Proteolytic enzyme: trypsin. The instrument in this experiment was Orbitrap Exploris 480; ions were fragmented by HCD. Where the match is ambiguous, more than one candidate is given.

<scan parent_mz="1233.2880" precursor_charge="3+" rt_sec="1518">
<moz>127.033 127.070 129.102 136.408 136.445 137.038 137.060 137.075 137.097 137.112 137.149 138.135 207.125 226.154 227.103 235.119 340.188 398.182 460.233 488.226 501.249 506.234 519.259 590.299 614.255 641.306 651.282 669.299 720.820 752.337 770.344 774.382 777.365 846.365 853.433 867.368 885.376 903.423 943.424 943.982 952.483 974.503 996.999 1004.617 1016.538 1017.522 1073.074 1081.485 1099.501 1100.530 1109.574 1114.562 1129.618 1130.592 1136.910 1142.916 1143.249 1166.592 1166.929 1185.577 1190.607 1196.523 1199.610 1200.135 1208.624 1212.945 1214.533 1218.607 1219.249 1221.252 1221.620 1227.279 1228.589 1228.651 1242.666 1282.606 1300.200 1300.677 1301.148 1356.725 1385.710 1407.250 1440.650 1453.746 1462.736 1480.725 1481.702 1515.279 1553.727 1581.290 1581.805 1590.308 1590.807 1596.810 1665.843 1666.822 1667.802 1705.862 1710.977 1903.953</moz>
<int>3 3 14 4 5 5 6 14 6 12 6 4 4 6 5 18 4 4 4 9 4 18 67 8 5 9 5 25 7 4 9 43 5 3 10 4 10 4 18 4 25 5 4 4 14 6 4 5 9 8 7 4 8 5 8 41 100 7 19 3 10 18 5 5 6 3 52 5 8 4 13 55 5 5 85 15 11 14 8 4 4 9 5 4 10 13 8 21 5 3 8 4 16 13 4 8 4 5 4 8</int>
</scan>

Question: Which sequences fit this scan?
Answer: EAAPHYTDTIDPELIKPTPKPTPPNAEPSAPGSMK
Est. probability: 99%
Other contenders: none in contention

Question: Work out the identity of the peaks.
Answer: 129.102 -> y1-H2O, 207.125 -> int. PH-CO, 226.154 -> int. KP, 227.103 -> int. PE, 235.119 -> int. PH, 340.188 -> int. PEL, 398.182 -> int. PHY, 488.226 -> b5-H2O, 501.249 -> y5-H2O, 506.234 -> b5, 519.259 -> y5, 590.299 -> y6, 614.255 -> int. PHYTD, 641.306 -> a6, 651.282 -> b6-H2O, 669.299 -> b6, 720.820 -> b13++, 752.337 -> b7-H2O, 770.344 -> b7, 774.382 -> y8, 777.365 -> b14++, 853.433 -> y17++, 867.368 -> b8-H2O, 885.376 -> b8, 903.423 -> y9, 943.982 -> y19-NH3++, 952.483 -> y19++, 996.999 -> b18++, 1016.538 -> y20++, 1073.074 -> y21++, 1081.485 -> b10-H2O, 1099.501 -> b10, 1109.574 -> b20++, 1129.618 -> y22++, 1142.916 -> y32+++, 1143.249 -> y32+++ M+1, 1166.592 -> y33+++, 1166.929 -> y33+++ M+1, 1196.523 -> b11-H2O, 1199.610 -> b22-H2O++, 1208.624 -> b22++, 1214.533 -> b11, 1227.279 -> precursor-H2O+++, 1242.666 -> y24++, 1282.606 -> y13, 1356.725 -> y26++, 1407.250 -> y27++, 1453.746 -> b27-H2O++, 1462.736 -> b27++, 1480.725 -> y15, 1515.279 -> y29++, 1553.727 -> b14, 1581.290 -> b30-H2O++, 1581.805 -> b30-NH3++, 1590.308 -> b30++, 1590.807 -> y16-H2O, 1596.810 -> y30++, 1705.862 -> y17, 1903.953 -> y19